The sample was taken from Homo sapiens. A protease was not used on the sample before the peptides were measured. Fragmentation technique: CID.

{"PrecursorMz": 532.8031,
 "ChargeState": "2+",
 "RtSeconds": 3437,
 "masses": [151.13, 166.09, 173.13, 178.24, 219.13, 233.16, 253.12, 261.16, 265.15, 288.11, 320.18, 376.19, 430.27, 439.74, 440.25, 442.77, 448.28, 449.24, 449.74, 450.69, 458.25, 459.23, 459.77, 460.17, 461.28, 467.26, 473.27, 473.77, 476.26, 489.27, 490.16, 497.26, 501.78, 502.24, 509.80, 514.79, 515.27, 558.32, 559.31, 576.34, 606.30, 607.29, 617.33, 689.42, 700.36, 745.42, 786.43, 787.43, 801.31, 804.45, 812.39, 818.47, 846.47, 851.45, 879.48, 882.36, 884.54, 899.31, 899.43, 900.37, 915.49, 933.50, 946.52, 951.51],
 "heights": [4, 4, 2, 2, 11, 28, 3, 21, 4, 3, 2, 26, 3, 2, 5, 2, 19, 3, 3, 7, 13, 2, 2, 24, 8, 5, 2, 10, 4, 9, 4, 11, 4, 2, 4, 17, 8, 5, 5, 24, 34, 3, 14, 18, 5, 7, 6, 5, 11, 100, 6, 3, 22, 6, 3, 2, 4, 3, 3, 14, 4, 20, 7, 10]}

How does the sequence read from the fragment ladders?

The precursor ion at m/z 532.8031 carries charge 2+, so its neutral mass is 1063.592 Da.

y ions: C-terminus first, starting mass water plus a proton (19.018):
y2 219.13: +200.11 = possibly L/I + S, or T + V (order not shown)
y3 320.18: +101.05 = T
y4 448.28: +128.10 = K
y5 576.34: +128.06 = Q
y6 689.42: +113.08 = L/I
y7 804.45: +115.03 = D
y8 951.51: +147.06 = F
What is left from the last y ion to MH+: 113.09 = L/I

b series, N-terminal residue first, counted from a proton (1.007):
b2 261.16: +260.15 = possibly F + L/I (order not shown)
b3 376.19: +115.03 = D
b4 489.27: +113.08 = L/I
b5 617.33: +128.06 = Q
b6 745.42: +128.09 = K
b7 846.47: +101.05 = T
b8 933.50: +87.03 = S
Step from the last b ion to MH+ less water: 113.09 = L/I

Matched to IFDLQKTSL, 1063.591 Da calc. The masses do not tell L from I, so that choice is not read from the ladders.

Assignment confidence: secure, 99%
Peaks accounted for:
804.45 y7
233.16 a2
376.19 b3
576.34 y5
846.47 b7
261.16 b2
933.50 b8
448.28 y4
689.42 y6
617.33 b5
458.25 b8-H2O^2
219.13 y2
951.51 y8
489.27 b4
461.28 a4
745.42 b6
786.43 y7-H2O
467.26 b8^2
787.43 y7-NH3
559.31 y5-NH3
558.32 y5-H2O
476.26 y8^2
915.49 b8-H2O
430.27 y4-H2O
320.18 y3